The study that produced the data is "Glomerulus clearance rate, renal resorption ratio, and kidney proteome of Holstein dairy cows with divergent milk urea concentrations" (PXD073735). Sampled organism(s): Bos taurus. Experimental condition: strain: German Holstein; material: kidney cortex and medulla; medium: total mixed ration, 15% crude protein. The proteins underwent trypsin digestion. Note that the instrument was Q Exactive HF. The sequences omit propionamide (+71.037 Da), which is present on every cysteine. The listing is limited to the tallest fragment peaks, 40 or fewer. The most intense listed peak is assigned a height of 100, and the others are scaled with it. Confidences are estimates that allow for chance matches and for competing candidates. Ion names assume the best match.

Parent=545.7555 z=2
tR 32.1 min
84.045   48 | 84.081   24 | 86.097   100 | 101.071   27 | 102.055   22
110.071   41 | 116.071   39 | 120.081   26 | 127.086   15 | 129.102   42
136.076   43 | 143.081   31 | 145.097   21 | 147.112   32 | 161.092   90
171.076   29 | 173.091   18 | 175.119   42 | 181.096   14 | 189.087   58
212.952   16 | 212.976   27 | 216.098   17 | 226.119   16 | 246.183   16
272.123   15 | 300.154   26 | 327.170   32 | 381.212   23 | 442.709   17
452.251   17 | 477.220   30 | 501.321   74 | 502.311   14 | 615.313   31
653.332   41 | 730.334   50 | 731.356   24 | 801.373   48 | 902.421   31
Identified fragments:
mz,ion
147.112,y(1)+ +K
381.212,y(3)+ +SF
452.251,y(4)+ +A
615.313,y(5)+ +Y
730.334,y(6)+ +D
801.373,y(7)+ +A
902.421,y(8)+ +T
189.087,b(2)+ +TS
129.102,y(1)-H2O+
442.709,y(8)-H2O++
171.076,b(2)-H2O+
272.123,b(3)-H2O+
161.092,a(2)+
84.081,imm. K-NH3
120.081,imm. F
136.076,imm. Y
Suggested sequence: TSTADYASFK
Confidence: firm
Calculated monoisotopic mass: 1089.4979 Da | Mass error: -1.3 ppm | Matched intensity: 43% | Measured neutral mass: 1089.496 Da | Stretches of unproven order: T1-S2, S8-F9